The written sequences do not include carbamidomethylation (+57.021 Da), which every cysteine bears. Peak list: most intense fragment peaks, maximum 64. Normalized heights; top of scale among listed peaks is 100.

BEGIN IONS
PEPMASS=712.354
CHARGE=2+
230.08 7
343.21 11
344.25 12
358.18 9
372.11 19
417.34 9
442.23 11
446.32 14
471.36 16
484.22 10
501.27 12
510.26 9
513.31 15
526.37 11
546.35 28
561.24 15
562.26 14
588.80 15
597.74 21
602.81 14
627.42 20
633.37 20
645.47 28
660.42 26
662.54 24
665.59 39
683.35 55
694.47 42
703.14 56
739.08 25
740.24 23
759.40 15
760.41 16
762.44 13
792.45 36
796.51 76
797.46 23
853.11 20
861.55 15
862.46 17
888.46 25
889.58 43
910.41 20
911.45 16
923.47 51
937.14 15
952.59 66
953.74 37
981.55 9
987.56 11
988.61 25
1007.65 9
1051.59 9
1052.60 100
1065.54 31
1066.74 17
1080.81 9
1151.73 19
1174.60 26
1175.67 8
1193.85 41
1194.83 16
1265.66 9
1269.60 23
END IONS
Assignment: SANVEMFVEYVK[Label:13C(6)15N(2)] 0.99
Share of listed intensity explained: 30%
Source protein: YokE-like PH domain-containing protein (NWMN_2196, A0A0H3KIA8)
Position in protein: 92-103
Neutral mass: 1422.693 Da
Residues the ladder does not order: S1-A2, Y10-V11
Annotated peaks:
a4: 344.25
b4: 372.11
y3: 417.34
b5-NH3: 484.22
b5: 501.27
y4: 546.35
y5-H2O: 627.42
y10²⁺: 633.37
y5: 645.47
precursor-H2O²⁺: 703.14
y6: 792.45
y7: 923.47
y8: 1052.60
y9: 1151.73
y10: 1265.66
b11: 1269.60

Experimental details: Organism: Staphylococcus aureus subsp. aureus str. Newman. Recorded for this sample: strain: Newman; material: cells; medium: chemically defined medium without methionine; treatment: methionine addition after methionine deprivation; dose: 10 mM methionine. Protease for the digest: trypsin. The fragment scans are low resolution (about ±0.5 m/z).